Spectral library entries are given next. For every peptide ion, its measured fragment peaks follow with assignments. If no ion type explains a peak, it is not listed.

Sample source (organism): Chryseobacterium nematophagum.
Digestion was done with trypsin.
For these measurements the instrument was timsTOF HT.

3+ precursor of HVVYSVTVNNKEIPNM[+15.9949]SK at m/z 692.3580
<peaks>
(318.192, 160) [b_3-18]
(528.279, 319) [y_5-64]
(592.277, 999) [y_5]
(645.329, 195) [y_11(2+)]
(667.361, 277) [b_6-18]
(685.375, 174) [b_6]
(705.362, 417) [y_6]
(742.401, 183) [b_13(2+)]
(768.407, 549) [b_7-18]
(770.406, 210) [y_7-64]
(786.418, 485) [b_7]
(834.404, 475) [y_7]
(919.973, 508) [y_16(2+)]
(920.472, 673) [y_16(2+) 13C]
(1190.591, 344) [y_10]
(1326.697, 161) [y_12-64]
(1352.695, 376) [b_12-18]
(1370.710, 687) [b_12]
(1390.708, 307) [y_12]
(1675.878, 163) [y_15-64]
(1739.874, 372) [y_15]
(1774.939, 459) [y_16-64]
(1938.007, 544) [y_17]
</peaks>
Estimated confidence: 0.99